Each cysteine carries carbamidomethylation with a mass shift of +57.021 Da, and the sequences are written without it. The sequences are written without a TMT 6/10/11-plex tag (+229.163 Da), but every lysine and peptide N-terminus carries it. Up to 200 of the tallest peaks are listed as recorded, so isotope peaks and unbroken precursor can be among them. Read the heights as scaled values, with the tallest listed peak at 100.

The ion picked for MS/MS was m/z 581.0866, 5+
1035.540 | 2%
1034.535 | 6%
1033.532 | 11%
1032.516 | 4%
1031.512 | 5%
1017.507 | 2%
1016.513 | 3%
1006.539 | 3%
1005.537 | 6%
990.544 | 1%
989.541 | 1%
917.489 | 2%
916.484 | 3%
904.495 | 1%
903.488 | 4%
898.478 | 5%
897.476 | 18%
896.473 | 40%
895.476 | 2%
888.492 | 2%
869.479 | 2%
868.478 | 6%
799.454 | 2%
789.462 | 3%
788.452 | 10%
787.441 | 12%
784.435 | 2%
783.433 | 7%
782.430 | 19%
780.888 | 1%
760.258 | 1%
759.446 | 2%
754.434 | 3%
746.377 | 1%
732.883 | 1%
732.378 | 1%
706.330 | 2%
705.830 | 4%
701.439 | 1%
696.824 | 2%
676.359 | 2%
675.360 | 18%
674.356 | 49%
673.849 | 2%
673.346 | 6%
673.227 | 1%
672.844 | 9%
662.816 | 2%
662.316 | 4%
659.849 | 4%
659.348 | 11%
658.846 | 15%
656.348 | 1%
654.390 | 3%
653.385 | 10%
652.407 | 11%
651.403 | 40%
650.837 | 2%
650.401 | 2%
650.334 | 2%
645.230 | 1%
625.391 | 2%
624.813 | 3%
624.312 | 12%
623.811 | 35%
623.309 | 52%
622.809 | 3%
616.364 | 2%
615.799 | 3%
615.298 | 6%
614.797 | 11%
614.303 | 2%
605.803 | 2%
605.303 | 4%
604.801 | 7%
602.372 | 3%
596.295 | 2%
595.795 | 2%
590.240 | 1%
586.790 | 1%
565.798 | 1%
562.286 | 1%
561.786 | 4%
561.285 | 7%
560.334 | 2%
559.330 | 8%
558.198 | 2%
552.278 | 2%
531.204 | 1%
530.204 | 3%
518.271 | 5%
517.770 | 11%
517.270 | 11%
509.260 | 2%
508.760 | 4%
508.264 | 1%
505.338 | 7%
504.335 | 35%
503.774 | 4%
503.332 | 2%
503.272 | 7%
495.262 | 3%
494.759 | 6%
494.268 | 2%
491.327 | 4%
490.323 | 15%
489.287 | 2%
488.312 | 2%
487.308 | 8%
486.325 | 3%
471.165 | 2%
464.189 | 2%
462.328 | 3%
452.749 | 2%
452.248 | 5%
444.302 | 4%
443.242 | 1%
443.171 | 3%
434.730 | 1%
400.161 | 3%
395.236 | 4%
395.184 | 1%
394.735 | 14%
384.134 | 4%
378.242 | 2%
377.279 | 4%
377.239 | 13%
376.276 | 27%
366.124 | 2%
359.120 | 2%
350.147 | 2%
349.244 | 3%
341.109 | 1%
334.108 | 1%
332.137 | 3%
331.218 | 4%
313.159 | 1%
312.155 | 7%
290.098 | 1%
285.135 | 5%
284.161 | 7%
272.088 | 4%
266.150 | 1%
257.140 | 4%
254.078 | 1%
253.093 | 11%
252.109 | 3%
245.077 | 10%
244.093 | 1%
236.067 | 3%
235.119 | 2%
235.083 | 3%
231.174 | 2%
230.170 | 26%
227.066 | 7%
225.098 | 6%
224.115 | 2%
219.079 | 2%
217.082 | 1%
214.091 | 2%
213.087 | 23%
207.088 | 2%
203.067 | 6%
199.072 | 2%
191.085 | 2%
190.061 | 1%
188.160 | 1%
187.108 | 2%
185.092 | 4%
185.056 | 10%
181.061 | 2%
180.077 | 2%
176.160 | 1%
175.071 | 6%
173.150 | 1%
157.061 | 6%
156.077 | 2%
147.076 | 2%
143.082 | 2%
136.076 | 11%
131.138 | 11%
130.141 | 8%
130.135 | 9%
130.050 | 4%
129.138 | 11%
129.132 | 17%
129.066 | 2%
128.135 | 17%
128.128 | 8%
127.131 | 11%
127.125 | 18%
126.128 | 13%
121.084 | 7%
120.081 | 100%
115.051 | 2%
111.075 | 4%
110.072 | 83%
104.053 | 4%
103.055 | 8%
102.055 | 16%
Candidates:
#1 FIYENHPDVFSDSSMDHFQK (prob. 99%)
PTMs: only the fixed ones
Elemental formula: C126[13C]8H191N29[15N]2O39S
Theoretical neutral mass: 2900.3845 Da
Mass error: +4.2 ppm
Bonds covered: 19 of 19
Precursor neutral mass: 2900.397 Da
Residues whose order the peaks leave open: none
Fragment annotation: imm E (102.06); imm M (104.05); imm H (110.07); imm H 13C (111.08); imm F (120.08); imm F 13C (121.08); tag reporter (126.13); tag reporter (127.13); tag reporter (127.13); tag reporter (128.13); tag reporter (128.14); tag reporter (129.13); tag reporter (129.14); tag reporter (130.14); tag reporter (130.14); tag reporter (131.14); imm Y (136.08); SS-CO internal (147.08); SS-H2O internal (157.06); SS internal (175.07); SD-H2O internal (185.06); PD-CO internal (185.09); SM-CO internal (191.09); SD internal (203.07); PD internal (213.09); PD internal 13C (214.09); SM internal (219.08); NH-CO internal (224.12); DH-CO internal (225.10); intact tag (230.17); intact tag 13C (231.17); HP internal (235.12); EN internal (244.09); NH internal (252.11); DH internal (253.09); HF-CO internal (257.14); SDS-H2O internal (272.09); HF internal (285.14); SDS internal (290.10); PDV internal (312.16); PDV internal 13C (313.16); SMD internal (334.11); a1 (349.24); HPD internal (350.15); y1 (376.28); b1 (377.24); y1 13C (377.28); b1 13C (378.24); MDH internal (384.13); y4 2+ (394.74); y4 2+ 13C (395.24); DHF internal (400.16); y5-H2O 2+ (443.24); y5 2+ (452.25); y5 2+ 13C (452.75); a2 (462.33); NHPD internal (464.19); SMDH internal (471.17); y2-H2O (486.33); y2-NH3 (487.31); y2-NH3 13C (488.31); b2 (490.32); b2 13C (491.33); y2 (504.34); y2 13C (505.34); b6-H2O 2+ (508.26); b6-NH3 2+ (508.76); b6-NH3 2+ 13C (509.26); b6 2+ (517.27); y6 2+ (517.77); y6 2+ 13C (518.27); MDHF internal (531.20); y7-H2O 2+ (552.28); y7 2+ (561.29); y7 2+ 13C (561.79); y7 2+ 13C2 (562.29); b7 2+ (565.80); y8-H2O 2+ (595.80); y8-H2O 2+ 13C (596.30); y8 2+ (604.80); y8 2+ 13C (605.30); y8 2+ 13C2 (605.80); b8-H2O 2+ (614.30); b8-NH3 2+ (614.80); b8-NH3 2+ 13C (615.30); b8-NH3 2+ 13C2 (615.80); b8 2+ (623.31); b8 2+ 13C (623.81); b8 2+ 13C2 (624.31); b8 2+ 13C3 (624.81); a3 (625.39); y3 (651.40); y3 13C (652.41); b3 (653.39); b3 13C (654.39); y9 2+ (662.32); y9 2+ 13C (662.82); b9 2+ (672.84); b9 2+ 13C (673.35); b9 2+ 13C2 (673.85); y10-H2O 2+ (696.82); y10 2+ (705.83); y10 2+ 13C (706.33); b10 2+ (746.38); a4 (754.43); b11-H2O 2+ (780.89); b4 (782.43); b4 13C (783.43); b4 13C2 (784.44); a5 (868.48); a5 13C (869.48); b5 (896.47); b5 13C (897.48); b5 13C2 (898.48); y5 (903.49); y5 13C (904.50); a6 (1005.54); a6 13C (1006.54); b6-NH3 (1016.51); b6 (1033.53); b6 13C (1034.54); b6 13C2 (1035.54)

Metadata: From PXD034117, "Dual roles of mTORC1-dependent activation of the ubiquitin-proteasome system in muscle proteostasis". The biological material was derived from Mus musculus. Recorded for this sample: material: skeletal muscle. Digestion protease: trypsin. Data were collected on Q Exactive HF.